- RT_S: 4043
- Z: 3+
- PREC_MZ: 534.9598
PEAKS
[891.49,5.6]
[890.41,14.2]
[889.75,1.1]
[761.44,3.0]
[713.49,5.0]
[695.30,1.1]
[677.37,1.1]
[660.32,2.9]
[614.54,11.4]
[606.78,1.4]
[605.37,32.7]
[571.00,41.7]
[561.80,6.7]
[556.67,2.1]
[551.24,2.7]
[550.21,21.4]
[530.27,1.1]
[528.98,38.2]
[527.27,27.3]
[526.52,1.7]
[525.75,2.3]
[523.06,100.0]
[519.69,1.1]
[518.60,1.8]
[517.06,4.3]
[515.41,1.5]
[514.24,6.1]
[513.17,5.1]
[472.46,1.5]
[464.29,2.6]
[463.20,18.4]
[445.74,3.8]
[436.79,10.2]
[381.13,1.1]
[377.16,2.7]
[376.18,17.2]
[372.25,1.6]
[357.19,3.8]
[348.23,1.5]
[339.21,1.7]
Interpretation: (+229.16)-TDTLTEYSSK(+229.16), almost certain, 99%
Elemental formula: C64[13C]8H117N13[15N]2O25; Monoisotopic mass: 1601.8554 Da; Backbone bonds with an ion: 6 of 9; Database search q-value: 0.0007; Neutral mass: 1601.858 Da; Order not fixed by the main ion series: T1-L4
Explained peaks: 357.19 is y4(2+), 376.18 is y1, 377.16 is y1+i, 436.79 is b6-18(2+), 445.74 is b6(2+), 463.20 is y2, 464.29 is y2+i, 527.27 is b7(2+), 550.21 is y3, 551.24 is y3+i, 561.80 is b8-18(2+), 571.00 is b8(2+), 605.37 is b9-18(2+), 614.54 is b9(2+), 660.32 is b4, 713.49 is y4, 761.44 is b5, 890.41 is b6, 891.49 is b6+i

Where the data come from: Species listed for the study: Homo sapiens and Mus musculus. Experimental condition: material: hippocampus; tmt channels: Ubqln2 knockout and wild type littermates mixed; method: TMT10-plex SPS-MS3, Orbitrap Fusion; fraction: 3. The protease here was trypsin. These are CID spectra. MS2 resolution: low (0.5 m/z tolerance).